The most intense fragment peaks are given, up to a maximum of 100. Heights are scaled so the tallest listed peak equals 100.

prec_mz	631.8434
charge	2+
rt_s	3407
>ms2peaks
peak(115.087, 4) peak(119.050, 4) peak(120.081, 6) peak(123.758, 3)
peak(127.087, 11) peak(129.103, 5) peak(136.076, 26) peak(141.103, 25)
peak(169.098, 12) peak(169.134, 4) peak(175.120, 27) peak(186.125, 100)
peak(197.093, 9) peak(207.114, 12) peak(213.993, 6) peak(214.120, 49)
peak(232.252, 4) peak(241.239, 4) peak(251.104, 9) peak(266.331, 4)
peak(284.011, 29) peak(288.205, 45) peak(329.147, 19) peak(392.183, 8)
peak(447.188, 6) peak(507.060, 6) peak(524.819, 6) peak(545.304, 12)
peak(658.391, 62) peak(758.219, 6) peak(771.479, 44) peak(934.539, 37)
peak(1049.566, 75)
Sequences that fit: {"NVDYIIQELR": 0.99}
Formula: C56H91N15O18
Precursor error: +4.4 ppm
Protein: Vacuolar protein sorting-associated protein 45 (VPS45, Q9NRW7)
Position in protein: 78-87
Measured neutral mass: 1261.672 Da
Fragment ions:
imm Y	136.076
y1	175.120
a2	186.125
b2-NH3	197.093
b2	214.120
y2	288.205
b3	329.147
int DYI	392.183
y4	545.304
y5	658.391
y6	771.479
y7	934.539
y8	1049.566

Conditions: Source species: Homo sapiens. Precursor fragmentation: HCD.